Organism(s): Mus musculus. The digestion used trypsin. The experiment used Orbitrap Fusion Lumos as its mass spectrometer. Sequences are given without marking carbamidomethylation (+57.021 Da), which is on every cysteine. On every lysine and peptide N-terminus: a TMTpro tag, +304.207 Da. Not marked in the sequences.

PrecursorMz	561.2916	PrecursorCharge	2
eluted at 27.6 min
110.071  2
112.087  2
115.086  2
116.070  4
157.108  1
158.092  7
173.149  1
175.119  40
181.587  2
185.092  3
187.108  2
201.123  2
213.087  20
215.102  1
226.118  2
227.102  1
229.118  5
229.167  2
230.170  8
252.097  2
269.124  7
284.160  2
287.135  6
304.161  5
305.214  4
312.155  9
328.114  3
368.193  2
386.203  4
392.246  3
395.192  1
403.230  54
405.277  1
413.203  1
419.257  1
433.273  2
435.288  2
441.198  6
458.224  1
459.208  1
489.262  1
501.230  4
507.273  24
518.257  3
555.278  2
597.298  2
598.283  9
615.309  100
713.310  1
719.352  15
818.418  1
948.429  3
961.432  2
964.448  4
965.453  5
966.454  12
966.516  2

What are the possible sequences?
1) SDPDVER (prob. 99%)

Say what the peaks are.
175.119 y1, 304.161 y2, 403.230 y3, 518.257 y4, 615.309 y5, 392.246 b1, 507.273 b2, 719.352 b4, 818.418 b5, 157.108 y1-H2O, 158.092 y1-NH3, 287.135 y2-NH3, 386.203 y3-NH3, 501.230 y4-NH3, 597.298 y5-H2O, 598.283 y5-NH3, 713.310 y6-NH3, 489.262 b2-H2O, 185.092 int. DP-CO, 187.108 int. DV-CO, 201.123 int. VE-CO, 213.087 int. DP, 215.102 int. DV, 229.118 int. VE, 312.155 int. PDV, 328.114 int. DPD, 441.198 int. PDVE, 112.087 immonium R-NH3, 305.214 tag ion

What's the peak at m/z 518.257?
The annotation at m/z 518.257 is y4, which stands for the last 4 residues (DVER), charge 1+.

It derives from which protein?
Prostaglandin E synthase (Ptges, Q9JM51), residues 62 to 68.

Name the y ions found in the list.
y1, y2, y3, y4 and y5.